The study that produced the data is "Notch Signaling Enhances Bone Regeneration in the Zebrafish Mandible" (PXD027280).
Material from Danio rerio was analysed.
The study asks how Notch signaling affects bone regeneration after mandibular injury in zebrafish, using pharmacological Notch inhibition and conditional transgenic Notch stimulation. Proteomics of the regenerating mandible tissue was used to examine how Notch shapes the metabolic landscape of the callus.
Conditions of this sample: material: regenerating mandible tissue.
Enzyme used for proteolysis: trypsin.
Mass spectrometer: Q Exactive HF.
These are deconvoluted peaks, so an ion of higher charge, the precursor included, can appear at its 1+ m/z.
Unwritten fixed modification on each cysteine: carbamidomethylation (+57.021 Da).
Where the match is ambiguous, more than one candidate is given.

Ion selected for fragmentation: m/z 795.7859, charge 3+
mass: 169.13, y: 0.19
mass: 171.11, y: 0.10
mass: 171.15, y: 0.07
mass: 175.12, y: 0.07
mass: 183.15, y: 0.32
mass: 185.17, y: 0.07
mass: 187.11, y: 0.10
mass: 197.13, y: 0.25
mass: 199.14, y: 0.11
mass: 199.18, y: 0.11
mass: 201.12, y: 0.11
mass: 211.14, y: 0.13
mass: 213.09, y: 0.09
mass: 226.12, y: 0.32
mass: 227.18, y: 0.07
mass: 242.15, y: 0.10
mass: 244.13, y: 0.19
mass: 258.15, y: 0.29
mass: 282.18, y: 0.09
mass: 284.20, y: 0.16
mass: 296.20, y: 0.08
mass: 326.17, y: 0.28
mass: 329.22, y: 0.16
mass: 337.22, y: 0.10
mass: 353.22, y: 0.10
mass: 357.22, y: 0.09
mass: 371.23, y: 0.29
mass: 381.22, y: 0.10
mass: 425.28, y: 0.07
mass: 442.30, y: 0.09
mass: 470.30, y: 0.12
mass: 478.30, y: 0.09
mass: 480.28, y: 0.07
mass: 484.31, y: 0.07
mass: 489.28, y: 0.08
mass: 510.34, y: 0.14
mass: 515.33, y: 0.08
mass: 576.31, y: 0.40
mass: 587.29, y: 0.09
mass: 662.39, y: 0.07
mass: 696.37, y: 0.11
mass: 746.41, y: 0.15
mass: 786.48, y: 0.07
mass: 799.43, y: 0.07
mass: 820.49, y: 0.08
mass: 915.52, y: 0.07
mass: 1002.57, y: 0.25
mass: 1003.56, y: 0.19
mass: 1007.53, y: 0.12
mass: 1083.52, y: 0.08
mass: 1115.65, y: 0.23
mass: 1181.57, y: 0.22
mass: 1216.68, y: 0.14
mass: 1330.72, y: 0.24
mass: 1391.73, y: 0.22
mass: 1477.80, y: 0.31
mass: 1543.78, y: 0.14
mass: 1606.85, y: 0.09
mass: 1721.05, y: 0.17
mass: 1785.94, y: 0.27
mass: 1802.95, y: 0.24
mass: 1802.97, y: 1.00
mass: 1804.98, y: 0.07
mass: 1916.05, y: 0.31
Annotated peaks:
187.11  b2
226.12  b3-H2O
244.13  b3
258.15  SGL internal
284.20  GLL internal
326.17  PVE internal
329.22  a4
357.22  b4
371.23  SGLL internal
442.30  a5
470.30  b5
510.34  y4
786.48  y6
915.52  y7
1002.57  y8
1115.65  y9
1216.68  y10
1330.72  y11
1477.80  y12
1606.85  y13
1785.94  y15-NH3
1802.97  y15
1916.05  y16
Best candidate: VSGLLLPVEFNTLSEYLHLLK
How sure: confident
Elemental formula: C113H181N25O31 | Theoretical neutral mass: 2384.3355 Da | Backbone bonds with an ion: 14 of 20 | Species: Danio rerio | Measured neutral mass: 2384.336 Da